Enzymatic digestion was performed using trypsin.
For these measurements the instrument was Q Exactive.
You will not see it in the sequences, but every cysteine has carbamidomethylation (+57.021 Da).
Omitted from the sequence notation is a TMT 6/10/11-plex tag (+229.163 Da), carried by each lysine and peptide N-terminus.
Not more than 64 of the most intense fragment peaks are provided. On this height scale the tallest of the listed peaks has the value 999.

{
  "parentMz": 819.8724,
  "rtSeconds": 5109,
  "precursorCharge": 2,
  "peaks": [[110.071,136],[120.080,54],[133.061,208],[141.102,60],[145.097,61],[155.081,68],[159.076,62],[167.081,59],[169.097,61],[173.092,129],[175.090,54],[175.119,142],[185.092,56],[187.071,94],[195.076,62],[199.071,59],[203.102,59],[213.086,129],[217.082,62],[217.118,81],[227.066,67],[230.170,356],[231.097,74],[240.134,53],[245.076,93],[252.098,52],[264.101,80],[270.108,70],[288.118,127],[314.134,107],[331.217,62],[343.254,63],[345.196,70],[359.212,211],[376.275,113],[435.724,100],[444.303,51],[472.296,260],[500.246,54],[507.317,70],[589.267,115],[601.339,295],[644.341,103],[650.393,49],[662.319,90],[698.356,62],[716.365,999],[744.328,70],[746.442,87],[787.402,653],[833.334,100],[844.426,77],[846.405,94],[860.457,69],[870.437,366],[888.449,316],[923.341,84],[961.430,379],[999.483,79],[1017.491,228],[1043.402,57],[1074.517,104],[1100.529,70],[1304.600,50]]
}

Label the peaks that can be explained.
133.061 -> y1 +N, 264.101 -> y2 +M, 359.212 -> b1 +E, 472.296 -> b2 +L, 601.339 -> b3 +E, 716.365 -> b4 +D, 787.402 -> b5 +A, 888.449 -> b6 +T, 1017.491 -> b7 +E, 1304.600 -> b10 +TAD, 698.356 -> b4-H2O, 870.437 -> b6-H2O, 999.483 -> b7-H2O, 1100.529 -> b8-H2O, 331.217 -> a1, 444.303 -> a2, 860.457 -> a6, 145.097 -> AT-CO internal, 155.081 -> AT-H2O internal, 159.076 -> DA-CO internal, 173.092 -> AT internal, 187.071 -> DA internal, 203.102 -> TE-CO internal, 213.086 -> TE-H2O internal, 217.082 -> ED-CO internal, 227.066 -> ED-H2O internal, 231.097 -> TE internal, 245.076 -> ED internal, 270.108 -> DAT-H2O internal, 288.118 -> DAT internal, 230.170 -> whole tag

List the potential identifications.
1. ELEDATETADAMN (prob. 99%)

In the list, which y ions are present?
y1 and y2.